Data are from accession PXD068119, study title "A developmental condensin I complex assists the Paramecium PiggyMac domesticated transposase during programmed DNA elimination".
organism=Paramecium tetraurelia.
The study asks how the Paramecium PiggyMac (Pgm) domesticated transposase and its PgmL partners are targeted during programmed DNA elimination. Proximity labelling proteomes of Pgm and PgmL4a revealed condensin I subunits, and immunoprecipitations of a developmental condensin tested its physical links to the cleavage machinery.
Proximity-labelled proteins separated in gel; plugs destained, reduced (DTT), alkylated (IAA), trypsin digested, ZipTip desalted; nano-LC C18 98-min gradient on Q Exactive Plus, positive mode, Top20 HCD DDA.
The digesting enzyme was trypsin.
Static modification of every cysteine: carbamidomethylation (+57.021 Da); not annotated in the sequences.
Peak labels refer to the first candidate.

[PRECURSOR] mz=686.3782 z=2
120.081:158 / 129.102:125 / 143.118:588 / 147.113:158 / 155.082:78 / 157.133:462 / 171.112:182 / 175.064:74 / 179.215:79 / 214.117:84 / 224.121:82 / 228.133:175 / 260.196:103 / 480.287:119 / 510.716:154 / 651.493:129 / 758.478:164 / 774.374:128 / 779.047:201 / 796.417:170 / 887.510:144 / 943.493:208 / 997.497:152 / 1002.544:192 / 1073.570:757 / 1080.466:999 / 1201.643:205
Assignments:
y(1) 147.113
y(2) 260.196
y(7) 758.478
y(8) 887.510
y(9) 1002.544
y(10) 1073.570
y(12) 1201.643
b(2) 171.112
b(3) 228.133
y(1)-H2O 129.102
a(2) 143.118
Peptide candidates:
1) GIGAADEGIQSILK (prob. 99%)
PTMs: none; Mass error: +0.9 ppm; Explained intensity: 46%; Bonds covered: 8 of 13; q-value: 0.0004